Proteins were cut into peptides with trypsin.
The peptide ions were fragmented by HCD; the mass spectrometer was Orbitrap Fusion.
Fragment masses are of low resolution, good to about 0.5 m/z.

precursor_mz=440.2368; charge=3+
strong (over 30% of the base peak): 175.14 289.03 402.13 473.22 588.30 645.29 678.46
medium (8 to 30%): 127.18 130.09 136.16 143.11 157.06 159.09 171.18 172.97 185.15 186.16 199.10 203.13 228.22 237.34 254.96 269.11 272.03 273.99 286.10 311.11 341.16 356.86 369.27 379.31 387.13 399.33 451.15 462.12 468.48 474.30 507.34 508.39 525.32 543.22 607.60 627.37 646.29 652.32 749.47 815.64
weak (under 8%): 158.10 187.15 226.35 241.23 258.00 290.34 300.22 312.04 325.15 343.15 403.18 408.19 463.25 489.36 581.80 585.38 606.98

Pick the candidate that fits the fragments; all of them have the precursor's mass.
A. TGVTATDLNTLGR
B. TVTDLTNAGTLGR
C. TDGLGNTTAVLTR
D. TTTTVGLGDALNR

D. The counts of b and y ions that match are 5 for A, 2 for B, 3 for C and 12 for D.

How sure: 99%
Peaks accounted for:
157.06	y1-H2O
175.14	y1
185.15	b2-H2O
203.13	b2
237.34	y4++
272.03	y2-NH3 or b6-H2O++
286.10	b3-H2O
289.03	y2
387.13	b4-H2O
402.13	y3
403.18	y3 13C
408.19	y8++
473.22	y4
474.30	y4 13C
588.30	y5
645.29	y6
646.29	y6 13C